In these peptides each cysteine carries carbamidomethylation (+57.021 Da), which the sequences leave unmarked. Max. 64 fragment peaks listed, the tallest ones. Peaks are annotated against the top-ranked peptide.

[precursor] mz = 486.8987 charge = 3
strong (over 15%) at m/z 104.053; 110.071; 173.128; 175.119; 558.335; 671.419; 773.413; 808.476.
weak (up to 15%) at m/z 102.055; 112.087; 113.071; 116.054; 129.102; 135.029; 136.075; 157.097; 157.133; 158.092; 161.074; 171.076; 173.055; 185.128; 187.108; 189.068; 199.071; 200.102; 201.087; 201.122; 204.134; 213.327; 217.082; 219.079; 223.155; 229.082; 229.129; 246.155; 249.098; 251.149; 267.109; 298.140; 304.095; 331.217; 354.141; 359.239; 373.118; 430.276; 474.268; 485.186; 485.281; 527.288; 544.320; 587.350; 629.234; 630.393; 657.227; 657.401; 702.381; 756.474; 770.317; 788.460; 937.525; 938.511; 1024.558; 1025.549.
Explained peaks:
- y1, 175.119
- y2, 246.155
- y3, 359.239
- y5, 558.335
- y6, 671.419
- y7, 808.476
- y8, 937.525
- y9, 1024.558
- b2, 189.068
- b3, 304.095
- y1-NH3, 158.092
- y2-NH3, 229.129
- a2, 161.074
- int. IA-CO, 157.133
- int. GD, 173.055
- int. IA, 185.128
- int. SE-H2O, 199.071
- int. AQ, 200.102
- int. SE, 217.082
- int. MS, 219.079
- int. HI-CO, 223.155
- int. EH-H2O, 249.098
- int. HI, 251.149
- int. EH, 267.109
- int. SEH, 354.141
- imm E, 102.055
- imm M, 104.053
- imm H, 110.071
- imm R-NH3, 112.087
Call: MGDMSEHIAQLAR - strong, 95%
Mods: none
Molecular formula: C59H99N19O20S2
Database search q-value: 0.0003
Stretches of unproven order: M1-G2, A9-Q10

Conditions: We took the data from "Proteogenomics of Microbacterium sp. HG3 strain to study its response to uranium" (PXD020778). Species of origin: Microbacterium sp. Conditions of this sample: strain: HG3. Protease for the digest: trypsin. Data acquired on Q Exactive HF.